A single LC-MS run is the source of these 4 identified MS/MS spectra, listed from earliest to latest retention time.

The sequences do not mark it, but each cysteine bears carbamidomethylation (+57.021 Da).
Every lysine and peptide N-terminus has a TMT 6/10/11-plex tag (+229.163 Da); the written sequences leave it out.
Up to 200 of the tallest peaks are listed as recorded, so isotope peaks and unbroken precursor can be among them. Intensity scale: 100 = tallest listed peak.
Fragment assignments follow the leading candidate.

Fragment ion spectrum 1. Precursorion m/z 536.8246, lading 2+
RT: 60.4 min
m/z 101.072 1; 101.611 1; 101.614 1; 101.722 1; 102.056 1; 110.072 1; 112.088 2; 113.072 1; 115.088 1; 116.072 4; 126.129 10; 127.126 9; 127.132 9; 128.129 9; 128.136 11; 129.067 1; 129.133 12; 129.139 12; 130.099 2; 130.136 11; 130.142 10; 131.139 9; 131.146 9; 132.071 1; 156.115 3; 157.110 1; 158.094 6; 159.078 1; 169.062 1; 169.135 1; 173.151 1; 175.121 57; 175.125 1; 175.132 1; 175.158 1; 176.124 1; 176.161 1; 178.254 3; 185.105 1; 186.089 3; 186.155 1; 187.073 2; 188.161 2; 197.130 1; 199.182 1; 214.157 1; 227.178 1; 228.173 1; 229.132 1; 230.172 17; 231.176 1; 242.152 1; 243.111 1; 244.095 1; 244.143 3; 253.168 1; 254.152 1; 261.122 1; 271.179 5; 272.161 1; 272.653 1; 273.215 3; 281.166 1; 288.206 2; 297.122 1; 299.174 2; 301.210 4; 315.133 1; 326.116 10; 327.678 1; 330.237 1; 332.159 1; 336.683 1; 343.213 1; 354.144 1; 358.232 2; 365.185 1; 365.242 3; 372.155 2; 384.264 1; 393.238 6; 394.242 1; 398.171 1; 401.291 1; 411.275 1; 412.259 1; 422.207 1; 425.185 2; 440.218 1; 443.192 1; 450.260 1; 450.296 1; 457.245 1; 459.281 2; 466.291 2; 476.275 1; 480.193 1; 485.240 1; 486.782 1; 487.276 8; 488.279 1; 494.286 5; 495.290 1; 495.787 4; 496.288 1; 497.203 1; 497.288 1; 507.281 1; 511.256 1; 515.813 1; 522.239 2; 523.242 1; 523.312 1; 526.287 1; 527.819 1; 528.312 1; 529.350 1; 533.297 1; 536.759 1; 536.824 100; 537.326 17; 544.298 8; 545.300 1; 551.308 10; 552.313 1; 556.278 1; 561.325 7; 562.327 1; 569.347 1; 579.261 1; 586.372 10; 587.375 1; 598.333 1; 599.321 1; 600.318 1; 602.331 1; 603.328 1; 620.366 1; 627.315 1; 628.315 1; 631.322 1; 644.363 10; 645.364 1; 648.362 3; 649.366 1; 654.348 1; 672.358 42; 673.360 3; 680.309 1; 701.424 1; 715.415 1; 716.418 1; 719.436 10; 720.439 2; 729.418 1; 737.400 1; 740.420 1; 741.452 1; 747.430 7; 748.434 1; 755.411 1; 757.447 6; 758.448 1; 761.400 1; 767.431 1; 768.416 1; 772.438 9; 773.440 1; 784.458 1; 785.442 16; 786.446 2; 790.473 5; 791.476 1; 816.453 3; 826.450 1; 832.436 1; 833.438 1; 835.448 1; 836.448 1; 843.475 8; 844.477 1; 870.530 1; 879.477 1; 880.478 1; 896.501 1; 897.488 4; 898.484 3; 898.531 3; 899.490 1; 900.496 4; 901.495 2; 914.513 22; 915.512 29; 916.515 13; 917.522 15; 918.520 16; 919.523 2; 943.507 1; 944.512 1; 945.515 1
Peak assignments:
y1: 175.121
y2: 288.206
y3: 401.291
y4: 529.350
y5: 586.372
y6: 715.415
y7: 772.438
b1: 301.210
b2: 358.232
b3: 487.276
b4: 544.298
b5: 672.358
b6: 785.442
b7: 898.531
y1-H2O: 157.110
y1-NH3: 158.094
y2-NH3: 271.179
y3-NH3: 384.264
y5-NH3: 569.347
y7-NH3: 755.411
b4-H2O: 526.287
b5-H2O: 654.348
b6-H2O: 767.431
b6-NH3: 768.416
a1: 273.215
a2: 330.237
a3: 459.281
a5: 644.363
a6: 757.447
a7: 870.530
prec-H2O²⁺: 527.819
prec-NH3²⁺: 528.312
prec²⁺: 536.824
GE-CO internal: 159.078
GE-H2O internal: 169.062
GQ internal: 186.089
GE internal: 187.073
IL-CO internal: 199.182
QI-CO internal: 214.157
IL internal: 227.178
QI internal: 242.152
GEG internal: 244.095
EGQ-H2O internal: 297.122
GQI internal: 299.174
EGQ internal: 315.133
GEGQ internal: 372.155
GQIL internal: 412.259
immonium Q: 101.072
immonium E: 102.056
immonium R-NH3: 112.088
cleaved tag: 230.172
reporter ion: 126.129
reporter ion: 127.126
reporter ion: 127.132
reporter ion: 128.129
reporter ion: 128.136
reporter ion: 129.133
reporter ion: 129.139
reporter ion: 130.136
reporter ion: 130.142
reporter ion: 131.139
reporter ion: 131.146
cleaved tag 13C: 231.176
b3 13C: 488.279
prec²⁺ 13C: 537.326
b4 13C: 545.300
y5 13C: 587.375
a5 13C: 645.364
b5 13C: 673.360
y6 13C: 716.418
a6 13C: 758.448
y7 13C: 773.440
b6 13C: 786.446
Matches:
1. AGEGQILR [secure]
Error: +10.0 ppm
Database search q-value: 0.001
Taxon: Desulfitobacterium hafniense
Precursor neutral mass: 1071.635 Da

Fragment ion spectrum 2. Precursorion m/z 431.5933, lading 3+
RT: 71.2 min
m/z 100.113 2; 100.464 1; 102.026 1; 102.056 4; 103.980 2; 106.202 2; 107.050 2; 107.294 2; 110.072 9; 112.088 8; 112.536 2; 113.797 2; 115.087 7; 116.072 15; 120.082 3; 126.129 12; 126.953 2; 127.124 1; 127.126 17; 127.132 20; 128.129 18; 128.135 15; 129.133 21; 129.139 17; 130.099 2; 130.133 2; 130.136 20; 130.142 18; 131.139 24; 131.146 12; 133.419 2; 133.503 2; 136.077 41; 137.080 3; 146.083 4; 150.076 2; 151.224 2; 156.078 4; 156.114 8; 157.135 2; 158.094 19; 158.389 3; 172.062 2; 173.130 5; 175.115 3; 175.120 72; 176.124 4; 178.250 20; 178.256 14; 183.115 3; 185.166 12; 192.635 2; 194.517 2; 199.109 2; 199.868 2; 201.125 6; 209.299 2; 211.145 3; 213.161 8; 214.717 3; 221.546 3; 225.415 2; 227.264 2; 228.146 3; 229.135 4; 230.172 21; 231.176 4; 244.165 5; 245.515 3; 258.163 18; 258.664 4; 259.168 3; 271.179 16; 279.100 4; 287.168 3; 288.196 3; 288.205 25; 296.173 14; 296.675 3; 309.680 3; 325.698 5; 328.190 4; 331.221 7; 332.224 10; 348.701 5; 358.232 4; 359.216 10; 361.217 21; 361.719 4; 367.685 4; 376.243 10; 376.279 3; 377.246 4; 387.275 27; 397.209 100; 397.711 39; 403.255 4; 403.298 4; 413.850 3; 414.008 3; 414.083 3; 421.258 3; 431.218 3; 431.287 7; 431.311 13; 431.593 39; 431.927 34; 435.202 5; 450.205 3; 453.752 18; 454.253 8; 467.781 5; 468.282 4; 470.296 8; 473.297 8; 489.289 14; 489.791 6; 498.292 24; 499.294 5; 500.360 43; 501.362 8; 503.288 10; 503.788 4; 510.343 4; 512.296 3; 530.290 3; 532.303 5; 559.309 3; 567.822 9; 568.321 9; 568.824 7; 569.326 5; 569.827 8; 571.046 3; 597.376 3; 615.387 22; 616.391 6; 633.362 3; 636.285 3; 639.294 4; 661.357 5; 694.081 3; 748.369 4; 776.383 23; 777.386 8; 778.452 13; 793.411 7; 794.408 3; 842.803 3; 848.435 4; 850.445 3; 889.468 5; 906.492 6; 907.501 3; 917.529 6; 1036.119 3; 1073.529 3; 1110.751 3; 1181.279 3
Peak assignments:
y1: 175.120
y2: 288.205
y3: 387.275
y4: 500.360
y5: 615.387
y6: 778.452
y7²⁺: 467.781
b1: 359.216
b2²⁺: 258.163
b4: 793.411
b4²⁺: 397.209
b5: 906.492
b5²⁺: 453.752
b6²⁺: 503.288
y1-NH3: 158.094
y2-NH3: 271.179
y5-H2O: 597.376
y7-NH3: 917.529
b2-NH3: 498.292
b3-NH3: 661.357
b4-NH3: 776.383
b5-NH3: 889.468
a1: 331.221
prec³⁺: 431.593
LV-CO internal: 185.166
LV internal: 213.161
YD internal: 279.100
DLV internal: 328.190
RYD internal: 435.202
immonium E: 102.056
immonium R-NH3: 112.088
immonium Y: 136.077
cleaved tag: 230.172
reporter ion: 126.129
reporter ion: 127.124
reporter ion: 127.126
reporter ion: 127.132
reporter ion: 128.129
reporter ion: 128.135
reporter ion: 129.133
reporter ion: 129.139
reporter ion: 130.133
reporter ion: 130.136
reporter ion: 130.142
reporter ion: 131.139
reporter ion: 131.146
immonium Y 13C: 137.080
y1 13C: 176.124
cleaved tag 13C: 231.176
b2²⁺ 13C: 258.664
b2²⁺ 13C2: 259.168
b4²⁺ 13C: 397.711
prec³⁺ 13C: 431.927
b5²⁺ 13C: 454.253
y7²⁺ 13C: 468.282
b2-NH3 13C: 499.294
y4 13C: 501.362
b6²⁺ 13C: 503.788
y5 13C: 616.391
b4-NH3 13C: 777.386
b4 13C: 794.408
b5 13C: 907.501
Matches:
1. ERYDLVLR [secure]
Error: +10.0 ppm
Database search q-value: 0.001
Taxon: Desulfitobacterium hafniense
Precursor neutral mass: 1291.758 Da

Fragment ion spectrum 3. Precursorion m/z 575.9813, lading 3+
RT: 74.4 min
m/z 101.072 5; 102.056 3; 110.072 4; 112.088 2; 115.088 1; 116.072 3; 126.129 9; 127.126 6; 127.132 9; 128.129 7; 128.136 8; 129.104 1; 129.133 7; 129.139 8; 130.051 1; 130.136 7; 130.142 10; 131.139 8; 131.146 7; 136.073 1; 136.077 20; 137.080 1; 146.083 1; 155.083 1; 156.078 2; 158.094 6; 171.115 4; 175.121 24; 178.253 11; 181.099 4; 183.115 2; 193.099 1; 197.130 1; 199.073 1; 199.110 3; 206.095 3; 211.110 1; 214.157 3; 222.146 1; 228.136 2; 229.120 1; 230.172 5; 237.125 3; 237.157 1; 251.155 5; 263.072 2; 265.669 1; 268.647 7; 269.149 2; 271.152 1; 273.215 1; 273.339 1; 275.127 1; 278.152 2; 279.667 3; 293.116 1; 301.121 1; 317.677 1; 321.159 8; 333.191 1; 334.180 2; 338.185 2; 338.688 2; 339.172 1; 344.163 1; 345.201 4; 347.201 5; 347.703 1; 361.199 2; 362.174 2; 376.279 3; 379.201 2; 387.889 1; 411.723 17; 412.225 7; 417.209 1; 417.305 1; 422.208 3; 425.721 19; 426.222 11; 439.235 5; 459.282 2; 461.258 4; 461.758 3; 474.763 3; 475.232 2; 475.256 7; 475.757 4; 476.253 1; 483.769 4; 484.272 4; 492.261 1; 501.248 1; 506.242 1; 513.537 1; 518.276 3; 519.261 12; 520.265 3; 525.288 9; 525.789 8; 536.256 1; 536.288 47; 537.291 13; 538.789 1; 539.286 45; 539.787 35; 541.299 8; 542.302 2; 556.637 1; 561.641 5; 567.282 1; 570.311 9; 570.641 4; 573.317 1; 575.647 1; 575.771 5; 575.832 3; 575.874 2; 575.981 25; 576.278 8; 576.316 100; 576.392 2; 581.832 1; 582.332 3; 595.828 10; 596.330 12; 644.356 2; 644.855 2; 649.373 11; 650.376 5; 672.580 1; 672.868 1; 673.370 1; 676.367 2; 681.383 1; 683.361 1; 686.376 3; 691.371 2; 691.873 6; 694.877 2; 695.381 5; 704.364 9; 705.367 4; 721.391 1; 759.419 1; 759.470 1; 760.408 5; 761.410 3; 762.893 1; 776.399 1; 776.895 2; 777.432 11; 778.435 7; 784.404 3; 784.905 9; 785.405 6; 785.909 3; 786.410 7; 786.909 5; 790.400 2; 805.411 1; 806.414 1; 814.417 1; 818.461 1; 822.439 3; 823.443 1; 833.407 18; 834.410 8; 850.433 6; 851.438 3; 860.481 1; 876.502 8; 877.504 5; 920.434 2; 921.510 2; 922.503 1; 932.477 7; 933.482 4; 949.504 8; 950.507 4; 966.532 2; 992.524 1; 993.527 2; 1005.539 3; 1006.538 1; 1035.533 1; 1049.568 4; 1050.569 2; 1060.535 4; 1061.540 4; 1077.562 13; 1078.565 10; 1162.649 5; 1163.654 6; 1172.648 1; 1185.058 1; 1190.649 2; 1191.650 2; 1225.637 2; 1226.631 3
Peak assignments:
y1: 175.121
y2: 338.185
y3: 439.235
y4: 536.288
y4²⁺: 268.647
y5: 649.373
y6: 777.432
y7: 876.502
y8: 1005.539
y10: 1225.637
y11²⁺: 691.371
b1: 345.201
b2²⁺: 251.155
b3²⁺: 279.667
b4: 721.391
b4²⁺: 361.199
b5: 850.433
b5²⁺: 425.721
b6: 949.504
b6²⁺: 475.256
b7: 1077.562
b7²⁺: 539.286
b8: 1190.649
b8²⁺: 595.828
b9²⁺: 644.356
b10²⁺: 694.877
y1-NH3: 158.094
y2-NH3: 321.159
y3-NH3: 422.208
y4-H2O: 518.276
y4-NH3: 519.261
y6-H2O: 759.419
y6-NH3: 760.408
b3-NH3: 541.299
b3-NH3²⁺: 271.152
b4-NH3: 704.364
b5-NH3: 833.407
b5-NH3²⁺: 417.209
b6-NH3: 932.477
b7-NH3: 1060.535
b8-H2O: 1172.648
a5: 822.439
a6: 921.510
a7: 1049.568
a8: 1162.649
prec-NH3³⁺: 570.311
prec³⁺: 575.981
PT-CO internal: 171.115
PT-H2O internal: 181.099
PT internal: 199.110
EV-H2O internal: 211.110
VQ internal: 228.136
EV internal: 229.120
YE internal: 293.116
PTY-H2O internal: 344.163
PTY internal: 362.174
RGYE internal: 506.242
immonium Q: 101.072
immonium E: 102.056
immonium R-NH3: 112.088
immonium Y: 136.077
cleaved tag: 230.172
reporter ion: 126.129
reporter ion: 127.126
reporter ion: 127.132
reporter ion: 128.129
reporter ion: 128.136
reporter ion: 129.133
reporter ion: 129.139
reporter ion: 130.136
reporter ion: 130.142
reporter ion: 131.139
reporter ion: 131.146
immonium Y 13C: 137.080
y4²⁺ 13C: 269.149
b5²⁺ 13C: 426.222
b6²⁺ 13C: 475.757
y4-NH3 13C: 520.265
y4 13C: 537.291
b7²⁺ 13C: 539.787
b3-NH3 13C: 542.302
prec-NH3³⁺ 13C: 570.641
b8²⁺ 13C: 596.330
b9²⁺ 13C: 644.855
y5 13C: 650.376
b4-NH3 13C: 705.367
y6-NH3 13C: 761.410
y6 13C: 778.435
a5 13C: 823.443
b5-NH3 13C: 834.410
b5 13C: 851.438
y7 13C: 877.504
b6-NH3 13C: 933.482
b6 13C: 950.507
y8 13C: 1006.538
a7 13C: 1050.569
b7-NH3 13C: 1061.540
b7 13C: 1078.565
a8 13C: 1163.654
y10 13C: 1226.631
Matches:
1. DRGYEVQIPTYR [secure]
Error: +10.0 ppm
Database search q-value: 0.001
Taxon: Desulfitobacterium hafniense
Precursor neutral mass: 1724.922 Da

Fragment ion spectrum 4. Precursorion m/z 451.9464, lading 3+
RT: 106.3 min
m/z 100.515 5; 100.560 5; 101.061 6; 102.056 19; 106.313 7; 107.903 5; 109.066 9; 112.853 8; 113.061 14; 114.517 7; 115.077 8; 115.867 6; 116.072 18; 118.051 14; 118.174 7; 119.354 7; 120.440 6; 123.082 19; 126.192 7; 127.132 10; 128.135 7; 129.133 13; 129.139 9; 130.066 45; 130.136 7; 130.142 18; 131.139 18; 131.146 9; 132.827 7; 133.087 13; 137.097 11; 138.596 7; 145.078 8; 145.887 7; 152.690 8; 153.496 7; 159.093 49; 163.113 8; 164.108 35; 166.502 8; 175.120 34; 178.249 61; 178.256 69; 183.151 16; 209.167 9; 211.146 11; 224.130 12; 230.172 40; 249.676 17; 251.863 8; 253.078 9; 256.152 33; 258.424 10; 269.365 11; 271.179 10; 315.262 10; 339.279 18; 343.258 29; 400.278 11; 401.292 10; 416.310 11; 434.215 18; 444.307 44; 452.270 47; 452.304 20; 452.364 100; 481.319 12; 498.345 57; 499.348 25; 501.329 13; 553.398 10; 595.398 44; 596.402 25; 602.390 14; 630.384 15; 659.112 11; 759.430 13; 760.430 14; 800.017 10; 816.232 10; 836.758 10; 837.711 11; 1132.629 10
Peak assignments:
y1: 175.120
y3: 401.292
y4: 498.345
y4²⁺: 249.676
y5: 595.398
b1: 343.258
b2: 444.307
b3: 630.384
b4: 759.430
y2-NH3: 271.179
y4-NH3: 481.319
a1: 315.262
a2: 416.310
a3: 602.390
immonium E: 102.056
immonium W: 159.093
cleaved tag: 230.172
reporter ion: 127.132
reporter ion: 128.135
reporter ion: 129.133
reporter ion: 129.139
reporter ion: 130.136
reporter ion: 130.142
reporter ion: 131.139
reporter ion: 131.146
y4 13C: 499.348
y5 13C: 596.402
Matches:
1. ITWEPPILR [secure]
Error: +11.4 ppm
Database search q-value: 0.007
Taxon: Desulfitobacterium hafniense
Precursor neutral mass: 1352.817 Da

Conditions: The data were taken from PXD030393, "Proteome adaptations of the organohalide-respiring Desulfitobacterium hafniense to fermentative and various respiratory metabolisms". Species sampled: Desulfitobacterium hafniense DCB-2. Proteins were proteolysed with trypsin. The instrument was Orbitrap Fusion Lumos, and the fragmentation method was HCD.